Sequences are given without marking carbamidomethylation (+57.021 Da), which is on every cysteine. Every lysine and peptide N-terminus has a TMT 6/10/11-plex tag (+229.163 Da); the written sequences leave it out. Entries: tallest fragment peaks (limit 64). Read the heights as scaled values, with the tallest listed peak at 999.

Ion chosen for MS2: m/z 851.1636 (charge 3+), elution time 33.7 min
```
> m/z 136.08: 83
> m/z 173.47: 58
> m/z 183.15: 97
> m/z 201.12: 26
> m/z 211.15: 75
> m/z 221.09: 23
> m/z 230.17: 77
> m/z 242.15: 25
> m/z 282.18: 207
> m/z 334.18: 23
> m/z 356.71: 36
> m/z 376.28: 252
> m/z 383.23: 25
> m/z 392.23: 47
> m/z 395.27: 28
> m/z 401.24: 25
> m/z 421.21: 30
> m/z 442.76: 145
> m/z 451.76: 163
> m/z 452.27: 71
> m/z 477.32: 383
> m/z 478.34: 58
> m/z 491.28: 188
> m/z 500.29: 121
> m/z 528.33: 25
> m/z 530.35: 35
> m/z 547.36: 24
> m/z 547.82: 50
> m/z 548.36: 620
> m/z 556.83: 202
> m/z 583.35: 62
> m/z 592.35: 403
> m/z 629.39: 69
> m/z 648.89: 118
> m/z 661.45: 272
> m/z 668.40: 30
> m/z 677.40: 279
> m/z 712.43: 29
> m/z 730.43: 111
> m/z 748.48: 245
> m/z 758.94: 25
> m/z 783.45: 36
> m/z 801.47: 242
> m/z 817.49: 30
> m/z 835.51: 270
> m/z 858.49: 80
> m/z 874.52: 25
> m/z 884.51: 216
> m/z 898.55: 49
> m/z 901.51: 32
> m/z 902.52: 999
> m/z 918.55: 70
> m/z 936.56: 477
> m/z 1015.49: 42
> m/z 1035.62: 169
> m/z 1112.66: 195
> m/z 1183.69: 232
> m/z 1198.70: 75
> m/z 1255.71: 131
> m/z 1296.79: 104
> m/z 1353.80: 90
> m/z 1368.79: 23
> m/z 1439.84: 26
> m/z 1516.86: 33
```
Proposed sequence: VQATTATPIALGYVTSSIATK (confidence 99%)
Modified residues: only the fixed ones | Elemental formula: C109[13C]8H197N25[15N]2O35 | Share of listed intensity explained: 73% | Cleavages seen: 17 of 20 | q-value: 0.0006 | Measured neutral mass: 2550.469 Da
Fragment matches:
```
> m/z 136.08: 83 <imm. Y>
> m/z 173.47: 58 <unassigned>
> m/z 183.15: 97 <int(PI-CO)>
> m/z 201.12: 26 <int(VT)>
> m/z 211.15: 75 <int(PI)>
> m/z 221.09: 23 <int(GY)>
> m/z 230.17: 77 <cleaved tag>
> m/z 242.15: 25 <int(ALG)>
> m/z 282.18: 207 <int(PIA)>
> m/z 334.18: 23 <int(LGY)>
> m/z 356.71: 36 <unassigned>
> m/z 376.28: 252 <y1>
> m/z 383.23: 25 <int(ATPI)>
> m/z 392.23: 47 <unassigned>
> m/z 395.27: 28 <int(PIAL)>
> m/z 401.24: 25 <unassigned>
> m/z 421.21: 30 <int(GYVT)>
> m/z 442.76: 145 <unassigned>
> m/z 451.76: 163 <unassigned>
> m/z 452.27: 71 <unassigned>
> m/z 477.32: 383 <y2>
> m/z 478.34: 58 <unassigned>
> m/z 491.28: 188 <unassigned>
> m/z 500.29: 121 <unassigned>
> m/z 528.33: 25 <b3>
> m/z 530.35: 35 <y3-H2O>
> m/z 547.36: 24 <unassigned>
> m/z 547.82: 50 <unassigned>
> m/z 548.36: 620 <y3>
> m/z 556.83: 202 <unassigned>
> m/z 583.35: 62 <unassigned>
> m/z 592.35: 403 <unassigned>
> m/z 629.39: 69 <b4>
> m/z 648.89: 118 <unassigned>
> m/z 661.45: 272 <y4>
> m/z 668.40: 30 <unassigned>
> m/z 677.40: 279 <unassigned>
> m/z 712.43: 29 <b5-H2O>
> m/z 730.43: 111 <b5>
> m/z 748.48: 245 <y5>
> m/z 758.94: 25 <unassigned>
> m/z 783.45: 36 <b6-H2O>
> m/z 801.47: 242 <b6>
> m/z 817.49: 30 <y6-H2O>
> m/z 835.51: 270 <y6>
> m/z 858.49: 80 <unassigned>
> m/z 874.52: 25 <a7>
> m/z 884.51: 216 <b7-H2O>
> m/z 898.55: 49 <unassigned>
> m/z 901.51: 32 <unassigned>
> m/z 902.52: 999 <b7>
> m/z 918.55: 70 <y7-H2O>
> m/z 936.56: 477 <y7>
> m/z 1015.49: 42 <unassigned>
> m/z 1035.62: 169 <y8>
> m/z 1112.66: 195 <b9>
> m/z 1183.69: 232 <b10>
> m/z 1198.70: 75 <y9>
> m/z 1255.71: 131 <y10>
> m/z 1296.79: 104 <b11>
> m/z 1353.80: 90 <b12>
> m/z 1368.79: 23 <y11>
> m/z 1439.84: 26 <y12>
> m/z 1516.86: 33 <b13>
```

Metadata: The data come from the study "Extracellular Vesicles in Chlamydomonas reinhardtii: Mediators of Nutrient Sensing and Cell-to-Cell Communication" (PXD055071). Organism of origin: Chlamydomonas reinhardtii. Sample conditions: material: extracellular vesicles from culture medium. enzyme=trypsin. Precursors were fragmented using HCD; instrument: Orbitrap Fusion.